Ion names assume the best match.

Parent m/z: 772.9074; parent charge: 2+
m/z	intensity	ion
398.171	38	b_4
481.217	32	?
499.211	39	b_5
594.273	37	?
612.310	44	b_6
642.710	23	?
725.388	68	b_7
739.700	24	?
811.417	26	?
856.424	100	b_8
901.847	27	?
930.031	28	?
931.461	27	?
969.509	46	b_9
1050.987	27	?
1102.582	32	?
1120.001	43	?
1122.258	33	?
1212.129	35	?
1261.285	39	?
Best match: DPNATIIMLGTGTGIA - 0.90
Mods: none | Calculated monoisotopic mass: 1543.7916 Da | Intensity explained: 44% | Bonds covered: 6 of 15 | Neutral mass: 1543.800 Da | Peptide ends: one end was not made by the enzyme | Order not shown by the fragments: D1-A4, G10-A16

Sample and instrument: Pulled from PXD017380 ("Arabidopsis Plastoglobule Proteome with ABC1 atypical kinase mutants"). Species: Arabidopsis thaliana. Experimental condition: strain: Col-0; time: 2.5 weeks growth; medium: soil, 16 hour photoperiod. Digestion was done with trypsin. The measurements were made on Q Exactive.